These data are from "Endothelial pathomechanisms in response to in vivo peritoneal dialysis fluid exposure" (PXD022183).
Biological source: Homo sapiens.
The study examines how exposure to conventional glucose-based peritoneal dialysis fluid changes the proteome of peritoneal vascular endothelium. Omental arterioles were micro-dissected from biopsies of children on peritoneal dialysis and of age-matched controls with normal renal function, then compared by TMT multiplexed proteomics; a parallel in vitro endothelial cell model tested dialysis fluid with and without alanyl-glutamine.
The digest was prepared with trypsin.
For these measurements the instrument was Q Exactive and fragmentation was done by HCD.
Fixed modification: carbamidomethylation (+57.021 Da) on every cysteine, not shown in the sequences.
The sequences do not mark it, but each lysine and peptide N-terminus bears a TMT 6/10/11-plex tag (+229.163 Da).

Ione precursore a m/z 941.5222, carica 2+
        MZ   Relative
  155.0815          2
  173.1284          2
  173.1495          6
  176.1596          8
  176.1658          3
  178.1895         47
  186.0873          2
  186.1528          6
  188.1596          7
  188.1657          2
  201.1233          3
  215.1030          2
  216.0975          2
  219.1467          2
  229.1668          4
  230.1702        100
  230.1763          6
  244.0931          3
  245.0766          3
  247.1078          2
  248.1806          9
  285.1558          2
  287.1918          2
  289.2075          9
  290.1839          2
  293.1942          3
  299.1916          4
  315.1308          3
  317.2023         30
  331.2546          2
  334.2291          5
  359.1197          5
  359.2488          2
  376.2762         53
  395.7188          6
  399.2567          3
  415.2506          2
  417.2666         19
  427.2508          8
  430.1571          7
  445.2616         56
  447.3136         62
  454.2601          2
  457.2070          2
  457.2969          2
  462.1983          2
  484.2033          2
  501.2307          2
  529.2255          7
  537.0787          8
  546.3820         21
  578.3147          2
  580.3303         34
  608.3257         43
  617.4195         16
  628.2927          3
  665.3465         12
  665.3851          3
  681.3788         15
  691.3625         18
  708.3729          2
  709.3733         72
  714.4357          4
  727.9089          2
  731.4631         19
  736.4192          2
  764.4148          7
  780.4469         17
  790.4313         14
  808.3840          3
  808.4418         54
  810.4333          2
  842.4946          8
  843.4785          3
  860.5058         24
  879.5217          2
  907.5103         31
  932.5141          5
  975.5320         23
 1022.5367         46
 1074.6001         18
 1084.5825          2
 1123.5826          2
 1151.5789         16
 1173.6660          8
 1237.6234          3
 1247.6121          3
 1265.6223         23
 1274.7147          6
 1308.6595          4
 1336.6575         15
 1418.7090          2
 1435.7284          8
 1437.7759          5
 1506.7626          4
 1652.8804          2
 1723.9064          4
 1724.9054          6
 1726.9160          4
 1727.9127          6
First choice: SQYTVVDENAVAK
Estimated probability: 99%
Mods: only the fixed ones | Elemental formula: C77[13C]8H138N18[15N]2O27 | Calculated mass: 1881.0249 Da | Precursor mass error: +2.6 ppm | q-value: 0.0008 | Termini: one end was not made by the enzyme
Fragment assignments: 230.17 -> cleaved tag, 709.37 -> b4, 447.31 -> y2, 445.26 -> b2, 808.44 -> b5, 376.28 -> y1, 1022.54 -> b7, 608.33 -> b3, 580.33 -> a3, 907.51 -> b6, 317.20 -> b1, 860.51 -> y6, 975.53 -> y7, 1265.62 -> b9, 546.38 -> y3, 731.46 -> y5, 417.27 -> a2, 1074.60 -> y8, 691.36 -> b4-H2O, 780.45 -> a5, 1151.58 -> b8, 617.42 -> y4, 681.38 -> a4, 1336.66 -> b10, 790.43 -> b5-H2O, 289.21 -> a1, 1173.67 -> y9, 842.49 -> y6-H2O, 1435.73 -> b11, 427.25 -> b2-H2O, 430.16 -> internal DENA, 1274.71 -> y10, 359.12 -> internal DEN, 932.51 -> precursor-H2O²⁺, 1437.78 -> y11, 1506.76 -> b12, 1308.66 -> a10, 714.44 -> y5-NH3, 201.12 -> internal TV, 315.13 -> internal ENA, 1247.61 -> b9-H2O, 245.08 -> internal DE, 1237.62 -> a9, 244.09 -> internal EN, 843.48 -> y6-NH3, 186.09 -> internal NA, 215.10 -> internal VD, 216.10 -> internal EN-CO, 285.16 -> internal NAV, 1123.58 -> a8, 359.25 -> y1-NH3, 173.13 -> internal TV-CO, 1418.71 -> b11-NH3